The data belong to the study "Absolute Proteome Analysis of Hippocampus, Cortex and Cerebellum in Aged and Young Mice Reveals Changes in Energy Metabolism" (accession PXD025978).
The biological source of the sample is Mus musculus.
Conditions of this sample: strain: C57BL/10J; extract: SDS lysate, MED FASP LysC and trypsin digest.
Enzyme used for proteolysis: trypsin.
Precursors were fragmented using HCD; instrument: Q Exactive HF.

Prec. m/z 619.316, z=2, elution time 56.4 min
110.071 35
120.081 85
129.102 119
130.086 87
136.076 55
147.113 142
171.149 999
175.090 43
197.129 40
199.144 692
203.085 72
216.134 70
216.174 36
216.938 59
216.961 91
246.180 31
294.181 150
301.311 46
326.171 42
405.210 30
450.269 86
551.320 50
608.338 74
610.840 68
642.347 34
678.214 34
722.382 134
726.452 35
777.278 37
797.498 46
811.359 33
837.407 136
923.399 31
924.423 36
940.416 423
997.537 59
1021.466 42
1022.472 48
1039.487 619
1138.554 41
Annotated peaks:
y1 147.11
y2 246.18
y4 450.27
y5 551.32
y6 608.34
y7 722.38
y8 837.41
y9 940.42
y10 1039.49
y11 1138.55
b2 199.14
y1-H2O 129.10
y1-NH3 130.09
y9-NH3 923.40
y10-H2O 1021.47
a2 171.15
internal VC-CO 175.09
internal VC 203.09
internal TGFV 405.21
imm F 120.08
y10-H2O M+1 1022.47
Candidates:
1. VVVCDNGTGFVK: confident
Formula: C54H88N14O17S | Explained intensity: 80% | Bond coverage: 10 of 11 | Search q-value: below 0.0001 | Residues whose order the peaks leave open: G9-F10